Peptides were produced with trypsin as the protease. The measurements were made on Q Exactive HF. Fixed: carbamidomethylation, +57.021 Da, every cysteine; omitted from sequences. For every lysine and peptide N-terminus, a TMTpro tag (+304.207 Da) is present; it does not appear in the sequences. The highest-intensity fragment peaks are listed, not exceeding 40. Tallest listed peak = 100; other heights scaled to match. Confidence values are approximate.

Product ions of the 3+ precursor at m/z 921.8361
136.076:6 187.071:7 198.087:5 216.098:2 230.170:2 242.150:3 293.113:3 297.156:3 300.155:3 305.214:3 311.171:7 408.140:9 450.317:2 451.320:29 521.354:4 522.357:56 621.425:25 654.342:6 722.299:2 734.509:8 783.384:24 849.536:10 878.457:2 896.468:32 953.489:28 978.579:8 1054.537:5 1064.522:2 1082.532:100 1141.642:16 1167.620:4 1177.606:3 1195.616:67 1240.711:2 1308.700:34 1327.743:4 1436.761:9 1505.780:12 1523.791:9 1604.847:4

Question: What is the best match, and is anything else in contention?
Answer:
1. SFDELGEIIQSVYEDLVAK, 0.99

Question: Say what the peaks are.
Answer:
imm(Y) 136.08
internal-GE 187.07
internal-QS-H2O 198.09
internal-QS 216.10
internal-IQ 242.15
internal-YE 293.11
internal-ELG 300.16
tag ion 305.21
internal-YED 408.14
y1 451.32
y2 522.36
y3 621.43
b3 654.34
y4 734.51
b4 783.38
y5 849.54
b5-H2O 878.46
b5 896.47
b6 953.49
y6 978.58
a7 1054.54
b7-H2O 1064.52
b7 1082.53
y7 1141.64
a8 1167.62
b8-H2O 1177.61
b8 1195.62
y8 1240.71
b9 1308.70
y9 1327.74
b10 1436.76
b11-H2O 1505.78
b11 1523.79
b12-H2O 1604.85